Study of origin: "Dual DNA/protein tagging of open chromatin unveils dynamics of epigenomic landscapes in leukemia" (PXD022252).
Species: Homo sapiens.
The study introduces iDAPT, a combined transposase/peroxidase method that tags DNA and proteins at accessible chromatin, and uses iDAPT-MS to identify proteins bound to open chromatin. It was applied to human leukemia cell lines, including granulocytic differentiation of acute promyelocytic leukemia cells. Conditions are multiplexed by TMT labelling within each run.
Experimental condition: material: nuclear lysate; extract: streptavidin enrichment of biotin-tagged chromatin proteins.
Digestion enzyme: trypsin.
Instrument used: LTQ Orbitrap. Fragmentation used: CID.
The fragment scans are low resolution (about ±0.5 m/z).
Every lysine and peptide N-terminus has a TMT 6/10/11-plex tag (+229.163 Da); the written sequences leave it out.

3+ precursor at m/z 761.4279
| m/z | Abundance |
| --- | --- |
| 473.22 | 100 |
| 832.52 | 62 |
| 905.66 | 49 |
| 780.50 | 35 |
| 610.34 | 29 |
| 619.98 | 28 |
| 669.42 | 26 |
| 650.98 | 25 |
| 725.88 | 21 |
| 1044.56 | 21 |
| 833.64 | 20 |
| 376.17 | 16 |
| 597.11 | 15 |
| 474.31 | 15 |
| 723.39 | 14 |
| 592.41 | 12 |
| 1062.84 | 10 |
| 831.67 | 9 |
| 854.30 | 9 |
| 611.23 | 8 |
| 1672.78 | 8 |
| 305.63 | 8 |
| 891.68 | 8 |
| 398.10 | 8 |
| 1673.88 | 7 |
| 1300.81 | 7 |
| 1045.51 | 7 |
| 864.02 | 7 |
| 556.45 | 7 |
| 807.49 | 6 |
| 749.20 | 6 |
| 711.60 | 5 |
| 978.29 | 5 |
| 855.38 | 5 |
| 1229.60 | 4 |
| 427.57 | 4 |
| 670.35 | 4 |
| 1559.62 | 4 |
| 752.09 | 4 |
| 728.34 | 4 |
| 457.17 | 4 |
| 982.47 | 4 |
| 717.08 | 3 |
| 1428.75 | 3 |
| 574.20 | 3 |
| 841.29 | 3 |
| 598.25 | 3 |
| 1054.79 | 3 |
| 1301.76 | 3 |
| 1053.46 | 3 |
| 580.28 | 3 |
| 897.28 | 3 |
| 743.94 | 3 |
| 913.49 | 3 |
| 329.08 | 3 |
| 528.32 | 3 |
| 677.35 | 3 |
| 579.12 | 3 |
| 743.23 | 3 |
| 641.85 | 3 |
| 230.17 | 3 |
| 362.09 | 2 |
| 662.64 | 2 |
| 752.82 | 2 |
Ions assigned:
m/z 473.22: y2
m/z 832.52: b5
m/z 905.66: b14(2+)
m/z 780.50: b12(2+)
m/z 610.34: y3
m/z 619.98: y9(2+)
m/z 669.42: b4
m/z 650.98: b10(2+)
m/z 725.88: y11(2+)
m/z 1044.56: b7
m/z 833.64: b5 iso1
m/z 376.17: y1
m/z 474.31: y2 iso1
m/z 723.39: y4
m/z 592.41: y3-H2O
m/z 854.30: y5
m/z 611.23: y3 iso1
m/z 1672.78: b13
m/z 305.63: y3(2+)
m/z 1673.88: b13 iso1
m/z 1045.51: b7 iso1
m/z 864.02: y13(2+)
m/z 807.49: y12(2+)
m/z 855.38: y5 iso1
m/z 1229.60: b9
m/z 670.35: b4 iso1
m/z 1559.62: b12
m/z 457.17: b2
m/z 982.47: y6
m/z 1428.75: b11
m/z 1053.46: y7
m/z 913.49: y14(2+)
m/z 329.08: b1
m/z 528.32: a3
m/z 677.35: y10(2+)
m/z 641.85: b10-H2O(2+)
Plausible peptides:
* VQVLYPDGQAQMIHPK | 0.99
Mass error: -1.7 ppm | Intensity explained: 81% | Backbone bonds with an ion: 14 of 15 | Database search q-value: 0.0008 | Source protein: Integrator complex subunit 4 (INTS4, Q96HW7) | Species: Homo sapiens | Observed mass: 2281.262 Da | Order not fixed by the main ion series: G8-Q9